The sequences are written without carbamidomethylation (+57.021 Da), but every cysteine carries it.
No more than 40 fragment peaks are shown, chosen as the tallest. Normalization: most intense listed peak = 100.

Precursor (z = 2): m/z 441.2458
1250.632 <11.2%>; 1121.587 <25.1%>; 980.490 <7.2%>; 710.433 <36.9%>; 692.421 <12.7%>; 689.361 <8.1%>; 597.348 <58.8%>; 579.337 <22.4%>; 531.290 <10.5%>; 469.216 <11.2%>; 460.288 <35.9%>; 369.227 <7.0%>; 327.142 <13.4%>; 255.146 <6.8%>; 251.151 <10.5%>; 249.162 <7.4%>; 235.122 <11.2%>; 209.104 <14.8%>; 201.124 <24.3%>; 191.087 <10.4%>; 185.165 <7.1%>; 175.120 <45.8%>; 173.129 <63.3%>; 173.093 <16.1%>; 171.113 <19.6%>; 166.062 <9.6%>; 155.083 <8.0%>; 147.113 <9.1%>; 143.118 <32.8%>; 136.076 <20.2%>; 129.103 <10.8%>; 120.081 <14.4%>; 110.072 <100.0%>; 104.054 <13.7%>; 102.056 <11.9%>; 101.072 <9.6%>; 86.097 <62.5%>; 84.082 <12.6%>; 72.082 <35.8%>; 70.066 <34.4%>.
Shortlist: {"TVLVAAHGN": "45%", "something else": "55%"}
Neutral mass: 880.477 Da
Assignments: 327.142: y3, 469.216: y5, 201.124: b2, 692.421: b7, 173.129: a2, 72.082: V immonium, 86.097: L/I immonium, 110.072: H immonium

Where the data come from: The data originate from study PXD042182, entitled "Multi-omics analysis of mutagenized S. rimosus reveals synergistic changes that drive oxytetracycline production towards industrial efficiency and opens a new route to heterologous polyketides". The sample comes from Streptomyces rimosus subsp. rimosus. Recorded for this sample: material: cells. The proteins had been digested by trypsin. Acquired on Q Exactive HF. Where isotope peaks gave a fragment's charge, it was converted to its singly charged m/z.